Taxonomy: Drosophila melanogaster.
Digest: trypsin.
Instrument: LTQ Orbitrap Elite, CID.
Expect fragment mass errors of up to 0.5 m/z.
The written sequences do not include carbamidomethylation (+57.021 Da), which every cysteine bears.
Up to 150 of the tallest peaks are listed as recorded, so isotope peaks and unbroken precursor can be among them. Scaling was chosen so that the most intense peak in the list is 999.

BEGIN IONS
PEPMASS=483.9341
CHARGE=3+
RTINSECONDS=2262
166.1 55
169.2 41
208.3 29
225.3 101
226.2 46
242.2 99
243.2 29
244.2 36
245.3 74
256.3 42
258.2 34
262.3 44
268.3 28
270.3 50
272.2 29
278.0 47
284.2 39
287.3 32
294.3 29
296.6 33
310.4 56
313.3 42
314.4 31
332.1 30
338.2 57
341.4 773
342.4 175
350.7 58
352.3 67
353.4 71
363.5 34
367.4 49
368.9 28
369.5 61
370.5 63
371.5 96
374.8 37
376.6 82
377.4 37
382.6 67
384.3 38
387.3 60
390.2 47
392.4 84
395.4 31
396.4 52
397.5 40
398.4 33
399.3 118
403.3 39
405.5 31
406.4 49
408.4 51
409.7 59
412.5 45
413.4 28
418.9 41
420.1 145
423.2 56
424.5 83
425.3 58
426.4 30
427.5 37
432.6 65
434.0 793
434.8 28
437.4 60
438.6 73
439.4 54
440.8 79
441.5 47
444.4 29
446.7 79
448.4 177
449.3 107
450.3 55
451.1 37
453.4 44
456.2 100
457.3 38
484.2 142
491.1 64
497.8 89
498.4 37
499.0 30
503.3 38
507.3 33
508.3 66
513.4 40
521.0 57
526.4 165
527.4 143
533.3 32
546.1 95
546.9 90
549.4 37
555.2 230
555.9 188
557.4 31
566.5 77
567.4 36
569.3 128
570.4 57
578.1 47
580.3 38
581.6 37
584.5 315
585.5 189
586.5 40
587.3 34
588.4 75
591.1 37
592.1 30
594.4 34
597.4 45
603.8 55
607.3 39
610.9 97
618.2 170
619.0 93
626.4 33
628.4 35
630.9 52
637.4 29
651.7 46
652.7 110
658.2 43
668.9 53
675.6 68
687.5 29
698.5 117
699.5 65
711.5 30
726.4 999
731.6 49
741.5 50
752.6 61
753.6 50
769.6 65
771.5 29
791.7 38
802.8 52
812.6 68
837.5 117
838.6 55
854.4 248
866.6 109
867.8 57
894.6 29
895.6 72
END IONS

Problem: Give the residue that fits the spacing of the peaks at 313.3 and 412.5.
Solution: It works out to 99.2, which fits valine (V) (residue mass 99.1).

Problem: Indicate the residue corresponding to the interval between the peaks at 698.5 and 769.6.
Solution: With a residue mass of 71.0, alanine (A) matches the gap of 71.1.

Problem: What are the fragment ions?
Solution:
456.2	y4
698.5	y6 +EL
769.6	y7 +A
866.6	y8 +P
434.0	y8++
618.2	y12++
313.3	b3 +SKP
412.5	b4 +V
584.5	b6 +TA
497.8	b10++
652.7	b13++ +DPP
341.4	y3 or b7++
569.3	y5 or y11++
457.3	y4 isotope
699.5	y6 isotope

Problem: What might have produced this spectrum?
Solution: SKPVTAPAELDPPK
How sure: 99%
Could also be: nothing close

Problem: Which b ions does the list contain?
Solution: b3, b4, b6, b10 and b13.

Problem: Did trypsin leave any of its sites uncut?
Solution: The peptide contains none.

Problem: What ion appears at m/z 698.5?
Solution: m/z 698.5 = y6; the last 6 residues (ELDPPK), charge 1+.